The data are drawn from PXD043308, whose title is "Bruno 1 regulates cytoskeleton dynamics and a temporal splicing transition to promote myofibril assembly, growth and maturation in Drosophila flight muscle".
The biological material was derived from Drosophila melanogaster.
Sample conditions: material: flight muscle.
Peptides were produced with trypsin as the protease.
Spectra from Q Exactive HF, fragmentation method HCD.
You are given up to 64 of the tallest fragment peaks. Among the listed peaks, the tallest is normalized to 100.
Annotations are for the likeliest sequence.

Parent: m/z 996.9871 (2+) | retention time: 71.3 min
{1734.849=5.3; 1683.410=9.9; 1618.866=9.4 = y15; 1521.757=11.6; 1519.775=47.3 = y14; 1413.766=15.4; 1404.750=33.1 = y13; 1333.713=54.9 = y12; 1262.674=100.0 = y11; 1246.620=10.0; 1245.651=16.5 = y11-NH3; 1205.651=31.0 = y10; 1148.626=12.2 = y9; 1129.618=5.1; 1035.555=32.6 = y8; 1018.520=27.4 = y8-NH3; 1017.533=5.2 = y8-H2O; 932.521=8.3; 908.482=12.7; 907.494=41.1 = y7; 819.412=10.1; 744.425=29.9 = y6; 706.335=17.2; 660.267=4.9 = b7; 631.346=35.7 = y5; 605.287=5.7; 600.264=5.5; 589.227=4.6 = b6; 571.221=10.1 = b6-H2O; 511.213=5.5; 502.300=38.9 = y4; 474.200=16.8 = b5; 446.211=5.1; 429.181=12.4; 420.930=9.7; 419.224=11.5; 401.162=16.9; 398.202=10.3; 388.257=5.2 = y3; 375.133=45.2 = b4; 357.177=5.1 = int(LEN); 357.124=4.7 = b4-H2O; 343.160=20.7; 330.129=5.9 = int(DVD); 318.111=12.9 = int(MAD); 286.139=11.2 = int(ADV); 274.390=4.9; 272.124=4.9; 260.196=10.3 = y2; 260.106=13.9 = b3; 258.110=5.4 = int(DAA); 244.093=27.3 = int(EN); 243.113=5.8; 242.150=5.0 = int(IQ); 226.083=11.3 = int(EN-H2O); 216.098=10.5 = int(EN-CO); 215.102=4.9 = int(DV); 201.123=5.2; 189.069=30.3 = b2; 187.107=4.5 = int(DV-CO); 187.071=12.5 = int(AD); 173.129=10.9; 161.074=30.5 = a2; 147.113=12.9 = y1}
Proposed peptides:
1. GMADVDAAGGIQYLENQLK (very high, 99%)
Formula: C85H137N23O30S
Calculated monoisotopic mass: 1991.9622 Da
Error: -1.3 ppm
Matched intensity: 77%
Cleavages seen: 17 of 18
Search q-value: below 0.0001
Neutral mass: 1991.960 Da
Order not fixed by the main ion series: G1-M2